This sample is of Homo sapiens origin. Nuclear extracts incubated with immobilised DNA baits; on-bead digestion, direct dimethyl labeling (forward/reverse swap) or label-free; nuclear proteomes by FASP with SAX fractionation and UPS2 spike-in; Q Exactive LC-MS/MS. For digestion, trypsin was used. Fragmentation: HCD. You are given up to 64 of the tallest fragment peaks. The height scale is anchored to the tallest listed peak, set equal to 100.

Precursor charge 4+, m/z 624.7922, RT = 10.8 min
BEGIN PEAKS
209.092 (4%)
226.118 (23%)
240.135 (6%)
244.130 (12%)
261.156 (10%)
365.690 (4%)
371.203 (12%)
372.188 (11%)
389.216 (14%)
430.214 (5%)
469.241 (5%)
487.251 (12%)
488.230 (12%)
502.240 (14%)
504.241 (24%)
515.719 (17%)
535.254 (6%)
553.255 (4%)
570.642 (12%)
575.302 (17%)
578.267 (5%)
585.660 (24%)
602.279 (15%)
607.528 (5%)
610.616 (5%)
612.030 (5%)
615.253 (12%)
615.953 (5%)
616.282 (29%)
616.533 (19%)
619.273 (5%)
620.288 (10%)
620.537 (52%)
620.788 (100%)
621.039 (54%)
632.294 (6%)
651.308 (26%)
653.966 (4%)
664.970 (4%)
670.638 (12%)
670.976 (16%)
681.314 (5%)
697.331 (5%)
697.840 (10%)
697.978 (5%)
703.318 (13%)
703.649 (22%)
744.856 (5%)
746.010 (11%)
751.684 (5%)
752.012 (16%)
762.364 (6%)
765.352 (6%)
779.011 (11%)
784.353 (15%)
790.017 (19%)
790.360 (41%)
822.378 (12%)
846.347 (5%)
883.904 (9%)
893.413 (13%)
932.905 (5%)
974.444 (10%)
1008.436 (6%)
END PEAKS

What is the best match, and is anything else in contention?
KDKDDKEDEKEKDAGNFDQNK (very strong)

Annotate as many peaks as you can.
620.788 [precursor-17^4 M+1] | 621.039 [precursor-17^4 M+2] | 620.537 [precursor-17^4] | 616.282 [b10^2] | 651.308 [y5] | 504.241 [y4] | 226.118 [b2-18] | 703.649 [b18^3 M+1] | 790.017 [y20^3] | 670.976 [y17^3 M+1] | 602.279 [b5] | 389.216 [y3] | 703.318 [b18^3] | 893.413 [y8] | 371.203 [y3-18] | 822.378 [y7] | 670.638 [y17^3] | 244.130 [b2] | 487.251 [b4] | 746.010 [b19^3] | 372.188 [y3-17] | 974.444 [b8] | 620.288 [precursor-18^4] | 261.156 [y2] | 883.904 [y15^2] | 1008.436 [y9] | 632.294 [y16^3] | 535.254 [b13^3] | 765.352 [y6] | 469.241 [b4-18] | 615.953 [b16^3] | 697.331 [y12^2] | 751.684 [y19^3] | 430.214 [b7^2] | 744.856 [b12^2] | 664.970 [b17^3] | 365.690 [b6^2]

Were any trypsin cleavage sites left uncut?
5; cleavage was missed after K1, K3, K6, K10 and K12.